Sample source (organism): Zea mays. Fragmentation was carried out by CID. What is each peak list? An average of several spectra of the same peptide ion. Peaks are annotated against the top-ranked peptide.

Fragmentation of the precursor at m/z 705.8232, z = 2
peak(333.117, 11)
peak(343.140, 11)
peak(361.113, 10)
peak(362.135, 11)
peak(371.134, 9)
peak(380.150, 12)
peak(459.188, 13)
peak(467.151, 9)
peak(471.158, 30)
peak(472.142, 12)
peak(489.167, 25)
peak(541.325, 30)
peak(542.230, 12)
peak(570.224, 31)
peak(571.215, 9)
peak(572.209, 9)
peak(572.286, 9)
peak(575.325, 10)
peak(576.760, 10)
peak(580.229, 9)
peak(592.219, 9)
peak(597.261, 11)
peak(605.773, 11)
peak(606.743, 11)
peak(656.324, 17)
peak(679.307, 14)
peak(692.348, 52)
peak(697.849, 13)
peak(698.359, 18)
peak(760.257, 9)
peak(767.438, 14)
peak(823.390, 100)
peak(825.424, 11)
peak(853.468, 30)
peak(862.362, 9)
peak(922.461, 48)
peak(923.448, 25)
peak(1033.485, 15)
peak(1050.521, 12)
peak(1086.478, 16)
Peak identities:
333.117 → a3
361.113 → b3
459.188 → int(AC(cam)QV)
467.151 → int(MGYD)
471.158 → b4-H2O
472.142 → b4-NH3
489.167 → b4
570.224 → b5-H2O
571.215 → b5-NH3
597.261 → y10-NH3++
605.773 → y10++
692.348 → y6
823.390 → y7
922.461 → y8
1033.485 → y9-NH3
1050.521 → y9
Leading candidate: EAC(cam)QVMGYDIPK (0.90)
Explained intensity: 55%
Backbone bonds with an ion: 5 of 11
From protein: Zealexin A1 synthase (CYP71Z18, B4FVP3)
Residues: 378-389
Order taken from the database: E1-A2, G7-K12